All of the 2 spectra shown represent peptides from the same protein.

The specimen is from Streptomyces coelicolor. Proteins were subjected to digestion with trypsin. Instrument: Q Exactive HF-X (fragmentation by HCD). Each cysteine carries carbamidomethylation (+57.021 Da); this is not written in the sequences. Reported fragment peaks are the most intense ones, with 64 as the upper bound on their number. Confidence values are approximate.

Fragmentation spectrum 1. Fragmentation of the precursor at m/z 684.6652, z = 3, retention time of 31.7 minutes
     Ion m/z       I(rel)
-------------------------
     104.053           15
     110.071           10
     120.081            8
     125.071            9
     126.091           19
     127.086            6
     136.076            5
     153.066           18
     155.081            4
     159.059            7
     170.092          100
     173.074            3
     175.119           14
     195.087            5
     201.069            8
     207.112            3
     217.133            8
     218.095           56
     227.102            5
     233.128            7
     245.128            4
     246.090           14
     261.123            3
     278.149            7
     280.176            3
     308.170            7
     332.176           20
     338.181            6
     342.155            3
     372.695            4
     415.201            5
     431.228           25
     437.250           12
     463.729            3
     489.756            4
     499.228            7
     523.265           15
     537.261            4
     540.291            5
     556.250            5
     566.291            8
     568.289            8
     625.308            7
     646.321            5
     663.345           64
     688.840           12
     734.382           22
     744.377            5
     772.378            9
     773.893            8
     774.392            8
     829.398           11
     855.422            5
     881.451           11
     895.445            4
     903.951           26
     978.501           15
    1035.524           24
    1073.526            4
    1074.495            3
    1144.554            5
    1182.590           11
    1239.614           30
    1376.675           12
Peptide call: NMPYK(ac)HGFGPFAPEVYR, probability 99%
Fragment annotation: imm M at 104.053; imm H at 110.071; imm F at 120.081; imm K(ac)-NH3 at 126.091; int. GP-CO at 127.086; imm Y at 136.076; int. GP at 155.081; y1 at 175.119; int. HG at 195.087; int. PF-CO at 217.133; a2 at 218.095; int. PE at 227.102; int. PY-CO at 233.128; int. PF at 245.128; b2 at 246.090; int. PY at 261.123; int. K(ac)H-CO at 280.176; int. K(ac)H at 308.170; y5^2 at 332.176; y2 at 338.181; int. HGF at 342.155; int. PYK(ac) at 431.228; y3 at 437.250; y8^2 at 489.756; y4 at 566.291; int. PYK(ac)H at 568.289; int. PYK(ac)HG at 625.308; y5-NH3 at 646.321; y5 at 663.345; y12^2 at 688.840; y6 at 734.382; int. PYK(ac)HGF at 772.378; y13^2 at 773.893; y13^2 M+1 at 774.392; y14^2 at 855.422; y7 at 881.451; y15-NH3^2 at 895.445; y15^2 at 903.951; y8 at 978.501; y9 at 1035.524; y10 at 1182.590; y11 at 1239.614; y12 at 1376.675

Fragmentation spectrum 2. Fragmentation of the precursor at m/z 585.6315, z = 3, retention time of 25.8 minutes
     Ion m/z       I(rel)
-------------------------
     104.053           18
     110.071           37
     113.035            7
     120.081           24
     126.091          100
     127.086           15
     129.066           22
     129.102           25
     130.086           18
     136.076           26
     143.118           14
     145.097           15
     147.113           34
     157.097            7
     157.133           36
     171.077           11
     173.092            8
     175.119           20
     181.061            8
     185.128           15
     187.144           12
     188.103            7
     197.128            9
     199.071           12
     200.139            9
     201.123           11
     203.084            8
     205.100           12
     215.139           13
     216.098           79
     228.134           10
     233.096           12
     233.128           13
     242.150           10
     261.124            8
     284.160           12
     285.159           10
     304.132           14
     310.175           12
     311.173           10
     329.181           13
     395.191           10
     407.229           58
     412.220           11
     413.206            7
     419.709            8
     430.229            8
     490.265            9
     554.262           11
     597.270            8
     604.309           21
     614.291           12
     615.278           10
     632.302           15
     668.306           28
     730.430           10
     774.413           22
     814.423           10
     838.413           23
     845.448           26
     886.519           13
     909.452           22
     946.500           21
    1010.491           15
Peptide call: TNLTMALTAK(ac)NM(ox)PYK, probability 99%
Fragment annotation: imm M at 104.053; imm K(ac)-NH3 at 126.091; y1-H2O at 129.102; y1-NH3 at 130.086; imm Y at 136.076; imm K(ac) at 143.118; int. TA-CO at 145.097; y1 at 147.113; int. AL-CO at 157.133; int. TA at 173.092; int. AL at 185.128; int. LT-CO at 187.144; a2 at 188.103; int. LT-H2O at 197.128; b2-NH3 at 199.071; int. NL-CO at 200.139; int. MA at 203.084; int. TM-CO at 205.100; int. LT at 215.139; b2 at 216.098; int. NL at 228.134; int. TM at 233.096; int. PY-CO at 233.128; int. AK(ac) at 242.150; int. PY at 261.124; int. TMA at 304.132; y2 at 310.175; b3-H2O at 311.173; b3 at 329.181; y3 at 407.229; b4-H2O at 412.220; b4-NH3 at 413.206; y6^2 at 419.709; b4 at 430.229; y4-CH4SO at 490.265; y4 at 554.262; a6 at 604.309; b6-H2O at 614.291; b6-NH3 at 615.278; b6 at 632.302; y5 at 668.306; y6-CH4SO at 774.413; y6 at 838.413; y7-CH4SO at 845.448; y7 at 909.452; y8-CH4SO at 946.500; y8 at 1010.491

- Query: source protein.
  4-aminobutyrate aminotransferase (gabT, O86823).

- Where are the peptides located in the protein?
  TNLTMALTAKNMPYK (157-171), NMPYKHGFGPFAPEVYR (167-183).

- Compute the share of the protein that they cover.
  Residue count: 27 covered of 444 total (6%).